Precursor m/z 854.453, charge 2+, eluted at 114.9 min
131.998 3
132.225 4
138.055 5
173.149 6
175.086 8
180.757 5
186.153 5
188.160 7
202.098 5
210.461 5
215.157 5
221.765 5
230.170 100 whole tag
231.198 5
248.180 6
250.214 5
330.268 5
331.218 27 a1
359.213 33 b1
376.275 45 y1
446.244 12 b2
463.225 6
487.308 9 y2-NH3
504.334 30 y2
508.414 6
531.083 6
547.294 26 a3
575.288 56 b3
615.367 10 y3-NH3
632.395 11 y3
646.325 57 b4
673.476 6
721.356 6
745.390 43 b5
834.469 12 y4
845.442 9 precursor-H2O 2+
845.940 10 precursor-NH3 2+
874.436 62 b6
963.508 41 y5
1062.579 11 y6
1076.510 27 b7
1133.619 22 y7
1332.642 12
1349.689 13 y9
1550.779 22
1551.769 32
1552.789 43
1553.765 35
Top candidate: [+229.1629]-ESEAVEW[+15.9949]QQK[+229.1629] (prob. 0.90)
Mods: a TMT 6/10/11-plex tag on the N-terminus, oxidation on W7 and a TMT 6/10/11-plex tag on K10
Elemental formula: C69[13C]8H120N16[15N]2O25
Calculated monoisotopic mass: 1706.8881 Da
Matched intensity: 72%
Bond coverage: 9 of 9
Protein match: Moesin (MSN, P26038)
Order not fixed by the main ion series: none

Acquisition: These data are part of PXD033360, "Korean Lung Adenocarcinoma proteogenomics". The biological source of the sample is Homo sapiens. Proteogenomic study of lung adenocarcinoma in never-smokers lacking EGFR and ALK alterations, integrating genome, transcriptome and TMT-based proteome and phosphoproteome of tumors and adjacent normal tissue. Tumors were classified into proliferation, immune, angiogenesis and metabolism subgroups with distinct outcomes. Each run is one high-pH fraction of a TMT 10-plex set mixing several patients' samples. Conditions of this sample: material: lung tissue; clinical group: never-smoker lung adenocarcinoma without EGFR or ALK alteration; extract: tryptic peptides, high-pH reversed-phase fraction, global proteome; fraction: 15. Digest: trypsin. Acquisition: HCD on Q Exactive.